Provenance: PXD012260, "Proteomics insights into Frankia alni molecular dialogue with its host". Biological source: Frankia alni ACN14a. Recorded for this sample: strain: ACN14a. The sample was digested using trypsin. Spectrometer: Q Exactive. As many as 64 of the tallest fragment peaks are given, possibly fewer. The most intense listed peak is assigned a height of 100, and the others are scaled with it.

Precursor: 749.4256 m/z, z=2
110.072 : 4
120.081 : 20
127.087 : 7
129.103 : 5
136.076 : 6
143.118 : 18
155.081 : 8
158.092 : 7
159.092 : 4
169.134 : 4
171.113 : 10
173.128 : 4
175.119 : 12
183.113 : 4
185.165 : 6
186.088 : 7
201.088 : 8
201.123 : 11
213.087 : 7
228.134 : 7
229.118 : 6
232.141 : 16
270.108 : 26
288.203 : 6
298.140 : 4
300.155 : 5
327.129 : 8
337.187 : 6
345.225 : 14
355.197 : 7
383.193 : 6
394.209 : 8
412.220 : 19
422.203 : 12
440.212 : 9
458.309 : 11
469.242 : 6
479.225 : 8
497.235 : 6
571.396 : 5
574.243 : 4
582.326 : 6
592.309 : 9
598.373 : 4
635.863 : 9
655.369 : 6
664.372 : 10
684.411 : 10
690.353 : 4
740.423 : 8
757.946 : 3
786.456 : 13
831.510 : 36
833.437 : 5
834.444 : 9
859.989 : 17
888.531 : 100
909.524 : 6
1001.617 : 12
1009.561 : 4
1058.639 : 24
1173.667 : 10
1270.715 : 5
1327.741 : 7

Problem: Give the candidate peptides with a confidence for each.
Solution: GIGPDGLGPYLLLGR, probability 0.99

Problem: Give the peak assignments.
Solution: internal GP-CO 127.087; imm(Y) 136.076; a2 143.118; internal GP 155.081; y1-NH3 158.092; b2 171.113; y1 175.119; internal PD 213.087; b3 228.134; y2 232.141; internal GPD 270.108; internal GPDG 327.129; y3 345.225; internal IGPD 383.193; a5 412.220; b5-H2O 422.203; b5 440.212; y4 458.309; a6 469.242; b6-H2O 479.225; b6 497.235; y5 571.396; b7-H2O 592.309; y12²⁺ 635.863; y13-H2O²⁺ 655.369; y13²⁺ 664.372; precursor-H2O²⁺ 740.423; y7 831.510; y8 888.531; y9 1001.617; y10 1058.639; y11 1173.667; y12 1270.715; y13 1327.741

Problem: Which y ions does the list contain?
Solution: y1, y2, y3, y4, y5, y7, y8, y9, y10, y11, y12 and y13.